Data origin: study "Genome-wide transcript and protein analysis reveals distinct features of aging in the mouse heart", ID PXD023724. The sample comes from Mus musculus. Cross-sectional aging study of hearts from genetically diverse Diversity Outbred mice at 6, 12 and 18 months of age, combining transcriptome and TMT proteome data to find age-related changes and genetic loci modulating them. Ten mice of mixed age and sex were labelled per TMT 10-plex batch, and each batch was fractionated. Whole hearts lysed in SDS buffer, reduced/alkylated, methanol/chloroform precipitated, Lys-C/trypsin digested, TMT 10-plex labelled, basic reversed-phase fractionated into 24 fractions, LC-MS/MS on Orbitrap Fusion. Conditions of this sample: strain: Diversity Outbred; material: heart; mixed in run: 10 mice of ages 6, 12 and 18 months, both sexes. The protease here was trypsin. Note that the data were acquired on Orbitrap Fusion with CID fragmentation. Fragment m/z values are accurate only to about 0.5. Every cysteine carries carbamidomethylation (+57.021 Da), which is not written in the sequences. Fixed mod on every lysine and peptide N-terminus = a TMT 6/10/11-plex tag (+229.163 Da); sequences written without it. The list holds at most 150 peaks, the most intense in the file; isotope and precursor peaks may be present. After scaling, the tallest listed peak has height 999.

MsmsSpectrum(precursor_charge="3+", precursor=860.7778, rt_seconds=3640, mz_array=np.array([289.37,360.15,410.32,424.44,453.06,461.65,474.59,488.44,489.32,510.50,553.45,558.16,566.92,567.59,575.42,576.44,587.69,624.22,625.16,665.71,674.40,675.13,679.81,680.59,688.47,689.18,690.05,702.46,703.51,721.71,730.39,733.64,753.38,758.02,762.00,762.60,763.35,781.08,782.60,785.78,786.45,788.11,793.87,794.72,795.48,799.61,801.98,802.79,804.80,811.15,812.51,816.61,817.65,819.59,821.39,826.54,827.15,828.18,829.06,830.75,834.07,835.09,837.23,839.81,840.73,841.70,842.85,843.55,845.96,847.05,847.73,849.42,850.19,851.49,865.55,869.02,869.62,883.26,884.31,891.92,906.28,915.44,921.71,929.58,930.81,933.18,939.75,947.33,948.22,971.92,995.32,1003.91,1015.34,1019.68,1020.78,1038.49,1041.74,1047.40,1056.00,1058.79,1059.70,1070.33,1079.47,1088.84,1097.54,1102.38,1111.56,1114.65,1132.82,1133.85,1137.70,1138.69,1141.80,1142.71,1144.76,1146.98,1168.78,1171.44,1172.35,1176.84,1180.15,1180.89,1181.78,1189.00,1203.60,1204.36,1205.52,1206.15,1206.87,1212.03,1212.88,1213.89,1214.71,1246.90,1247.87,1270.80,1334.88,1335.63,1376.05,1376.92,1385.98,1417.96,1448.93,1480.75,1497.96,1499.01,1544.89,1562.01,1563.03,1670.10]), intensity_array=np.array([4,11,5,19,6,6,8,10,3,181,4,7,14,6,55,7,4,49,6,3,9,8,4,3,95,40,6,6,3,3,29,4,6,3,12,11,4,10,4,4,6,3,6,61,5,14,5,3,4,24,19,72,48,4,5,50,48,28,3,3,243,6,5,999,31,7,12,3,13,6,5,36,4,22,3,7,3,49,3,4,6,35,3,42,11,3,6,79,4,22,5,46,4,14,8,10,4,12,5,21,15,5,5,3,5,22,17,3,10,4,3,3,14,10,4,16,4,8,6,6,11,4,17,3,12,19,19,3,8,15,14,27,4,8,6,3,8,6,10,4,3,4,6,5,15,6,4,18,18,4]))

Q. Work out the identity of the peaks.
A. 575.42 = y5; 688.47 = y6; 816.61 = y7; 929.58 = y8; 1058.79 = y9; 510.50 = b5 2+; 624.22 = b7 2+; 826.54 = b10 2+; 883.26 = b11 2+; 947.33 = b12 2+; 1003.91 = b13 2+; 1102.38 = b15-H2O 2+; 576.44 = y5 M+1; 817.65 = y7 M+1; 1059.70 = y9 M+1

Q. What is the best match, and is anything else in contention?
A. KMEGDLNEM(ox)EIQLSQANR [0.99]

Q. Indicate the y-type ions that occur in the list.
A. y5, y6, y7, y8 and y9.